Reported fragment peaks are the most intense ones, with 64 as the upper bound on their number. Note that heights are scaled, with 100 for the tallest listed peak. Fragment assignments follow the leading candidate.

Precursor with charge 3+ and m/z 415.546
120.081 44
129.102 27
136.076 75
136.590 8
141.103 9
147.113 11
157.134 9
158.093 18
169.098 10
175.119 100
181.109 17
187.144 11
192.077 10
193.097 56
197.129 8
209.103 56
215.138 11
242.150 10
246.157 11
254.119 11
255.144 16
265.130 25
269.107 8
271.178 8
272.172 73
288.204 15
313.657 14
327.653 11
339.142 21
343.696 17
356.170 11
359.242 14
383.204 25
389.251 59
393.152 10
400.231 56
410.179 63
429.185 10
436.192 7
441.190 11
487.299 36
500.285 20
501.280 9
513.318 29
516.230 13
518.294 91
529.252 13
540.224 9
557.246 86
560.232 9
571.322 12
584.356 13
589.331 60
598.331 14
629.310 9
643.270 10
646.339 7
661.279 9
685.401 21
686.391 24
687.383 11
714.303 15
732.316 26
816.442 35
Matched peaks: 136.076 (Imm-Y) | 136.590 (y2++) | 158.093 (y1-NH3) | 175.119 (y1) | 193.097 (a2) | 255.144 (y2-NH3) | 272.172 (y2) | 383.204 (y3-NH3) | 400.231 (y3) | 429.185 (b4) | 441.190 (int(AHMT)) | 513.318 (y4) | 560.232 (b5) | 584.356 (y5) | 643.270 (b6-H2O) | 661.279 (b6) | 685.401 (y6) | 714.303 (b7-H2O) | 732.316 (b7) | 816.442 (y7)
Match: GYAHMTAIQPR
Posterior probability: 0.99
Formula: C54H85N17O15S
Monoisotopic mass: 1243.6132 Da

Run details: The sample: strain: H9c2. The enzyme used for digestion was trypsin. The spectra were recorded with HCD fragmentation.